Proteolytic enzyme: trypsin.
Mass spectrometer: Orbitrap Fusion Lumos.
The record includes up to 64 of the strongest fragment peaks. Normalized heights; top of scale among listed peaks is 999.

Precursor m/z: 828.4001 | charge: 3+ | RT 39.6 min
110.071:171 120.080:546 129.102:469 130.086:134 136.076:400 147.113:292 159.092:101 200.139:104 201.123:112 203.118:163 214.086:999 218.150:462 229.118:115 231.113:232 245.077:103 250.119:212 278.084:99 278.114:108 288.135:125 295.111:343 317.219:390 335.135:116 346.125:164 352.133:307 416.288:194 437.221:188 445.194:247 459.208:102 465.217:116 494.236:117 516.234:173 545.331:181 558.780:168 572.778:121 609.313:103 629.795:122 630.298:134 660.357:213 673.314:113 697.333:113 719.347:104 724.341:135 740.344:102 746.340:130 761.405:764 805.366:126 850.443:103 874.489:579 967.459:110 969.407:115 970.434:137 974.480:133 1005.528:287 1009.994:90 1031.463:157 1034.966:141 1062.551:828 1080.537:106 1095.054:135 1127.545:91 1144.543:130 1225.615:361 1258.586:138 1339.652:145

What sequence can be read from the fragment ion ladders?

In neutral form, the 3+ precursor at m/z 828.4001 has a mass of 2482.178 Da.

y ladder as read from the C-terminus, with water plus a proton (19.018) as the base:
y1 147.113: +128.095 = K
y2 218.150: +71.037 = A
y3 317.219: +99.069 = V
y4 416.288: +99.069 = V
y5 545.331: +129.043 = E
y6 660.357: +115.026 = D
y7 761.405: +101.048 = T
y8 874.489: +113.084 = L/I
y9 1005.528: +131.039 = M
y10 1062.551: +57.023 = G
y11 1225.615: +163.064 = Y
y12 1339.652: +114.037 = N
How far from the last y ion to MH+? 1143.53 = a gap (residues unknown)

For the b series, read from the N-terminus and start from a proton (1.007):
b2 295.111: +294.104 = a gap that could be F + M(+15.99), or M + Y
b3 352.133: +57.022 = G
b4 465.217: +113.084 = L/I
b6 673.314: +208.097 = a gap that could be A + H
b(n) 1031.463: +358.149 = a gap (residues unknown)
b(n) 1144.543: +113.080 = L/I
b(n) 1258.586: +114.043 = N

Reading, N- to C-terminus: [294.104]GL[208.097][358.149]LNYGMLTDEVVAK (unresolved stretches are given as masses). Mass does not tell L from I, so L stands for either.

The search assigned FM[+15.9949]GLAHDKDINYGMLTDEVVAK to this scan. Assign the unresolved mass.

Gap 294.104 -> FM[+15.9949] (294.104)
Gap 208.097 -> AH (208.096)
Gap 358.149 -> DKD (358.149)
Total: 2482.187 Da calculated, 2482.178 Da from the precursor.

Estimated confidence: near certain
Peak identities:
147.113 → y1
218.150 → y2
317.219 → y3
416.288 → y4
545.331 → y5
660.357 → y6
761.405 → y7
874.489 → y8
1005.528 → y9
1062.551 → y10
1225.615 → y11
1339.652 → y12
974.480 → y17(2+)
1009.994 → y18(2+)
1095.054 → y20(2+)
295.111 → b2
352.133 → b3
465.217 → b4
673.314 → b6
1031.463 → b9
516.234 → b9(2+)
1144.543 → b10
572.778 → b10(2+)
1258.586 → b11
629.795 → b11(2+)
805.366 → b14(2+)
129.102 → y1-H2O
130.086 → y1-NH3
200.139 → y2-H2O
201.123 → y2-NH3
231.113 → b2-CH4SO
288.135 → b3-CH4SO
609.313 → b6-CH4SO
724.341 → b7-CH4SO
967.459 → b9-CH4SO
437.221 → a4
229.118 → internal-DI
245.077 → internal-DE
250.119 → internal-NY-CO
278.114 → internal-NY
335.135 → internal-NYG
346.125 → internal-TDE
445.194 → internal-TDEV
459.208 → internal-LTDE
110.071 → Imm-H
120.080 → Imm-F
136.076 → Imm-Y
630.298 → b11(2+) iso1